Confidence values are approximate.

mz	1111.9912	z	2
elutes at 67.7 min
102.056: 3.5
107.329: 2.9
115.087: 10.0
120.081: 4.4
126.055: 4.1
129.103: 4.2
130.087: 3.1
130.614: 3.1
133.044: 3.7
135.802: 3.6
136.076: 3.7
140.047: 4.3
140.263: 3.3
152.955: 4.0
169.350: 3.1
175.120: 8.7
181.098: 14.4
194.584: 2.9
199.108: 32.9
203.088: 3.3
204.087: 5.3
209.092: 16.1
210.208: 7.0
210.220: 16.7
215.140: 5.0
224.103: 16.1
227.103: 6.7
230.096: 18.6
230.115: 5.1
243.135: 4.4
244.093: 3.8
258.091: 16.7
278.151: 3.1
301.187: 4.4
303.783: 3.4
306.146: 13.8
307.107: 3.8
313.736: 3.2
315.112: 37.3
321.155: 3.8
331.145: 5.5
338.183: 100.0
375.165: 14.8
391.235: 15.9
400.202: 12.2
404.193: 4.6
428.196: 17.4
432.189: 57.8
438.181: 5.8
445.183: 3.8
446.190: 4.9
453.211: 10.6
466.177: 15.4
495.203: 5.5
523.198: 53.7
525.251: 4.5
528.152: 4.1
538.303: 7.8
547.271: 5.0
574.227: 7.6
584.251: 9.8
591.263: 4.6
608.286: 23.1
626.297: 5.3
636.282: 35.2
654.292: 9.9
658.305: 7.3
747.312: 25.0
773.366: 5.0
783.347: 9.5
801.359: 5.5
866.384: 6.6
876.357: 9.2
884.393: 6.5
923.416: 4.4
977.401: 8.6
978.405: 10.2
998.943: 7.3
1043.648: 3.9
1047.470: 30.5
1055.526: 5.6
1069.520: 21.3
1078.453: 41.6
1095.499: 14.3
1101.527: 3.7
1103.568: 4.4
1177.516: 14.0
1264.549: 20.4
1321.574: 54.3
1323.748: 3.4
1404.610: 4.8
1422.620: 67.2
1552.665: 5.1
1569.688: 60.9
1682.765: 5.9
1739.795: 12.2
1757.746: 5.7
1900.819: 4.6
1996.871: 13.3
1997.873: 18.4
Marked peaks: 175.12 y1+, 338.18 y2+, 453.21 y3+, 584.25 y4+, 747.31 y5+, 876.36 y6+, 977.40 y7+, 1078.45 y8+, 1177.52 y9+, 1264.55 y10+, 1321.57 y11+, 1422.62 y12+, 1569.69 y13+, 1682.77 y14+, 1739.80 y15+, 1996.87 y17+, 998.94 y17++, 1047.47 y18++, 227.10 b2+, 654.29 b6+, 801.36 b7+, 321.16 y2-NH3+, 1404.61 y12-H2O+, 1552.67 y13-NH3+, 209.09 b2-H2O+, 306.15 b3-H2O+, 466.18 b4-H2O+, 523.20 b5-H2O+, 636.28 b6-H2O+, 783.35 b7-H2O+, 884.39 b8-H2O+, 102.06 a1+, 199.11 a2+, 626.30 a6+, 773.37 a7+, 230.10 internal-PC[+57.0215]-CO, 258.09 internal-PC[+57.0215], 315.11 internal-PC[+57.0215]G, 331.15 internal-C[+57.0215]GL, 428.20 internal-PC[+57.0215]GL, 525.25 internal-PPC[+57.0215]GL, 120.08 Imm-F, 133.04 Imm-C(cam), 136.08 Imm-Y, 978.41 y7+ isotope, 1997.87 y17+ isotope
Possible identities:
  EPPC[+57.0215]GLFTGSVTTEYMDYR, probability 0.99
Molecular formula: C97H143N23O33S2 | Mass error: +0.8 ppm | Share of listed intensity explained: 68% | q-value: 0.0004 | From protein: Uncharacterized protein LOC116288165 isoform X1 (LOC116288165, A0A6P8HDY0) | Order not fixed by the main ion series: P3-C4

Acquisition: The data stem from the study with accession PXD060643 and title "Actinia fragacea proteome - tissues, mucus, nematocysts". Sample from Actinia fragacea. Sample details: extract: SDT buffer protein extract, trypsin digest. The protease used was trypsin. Precursors were fragmented using HCD; instrument: Q Exactive HF.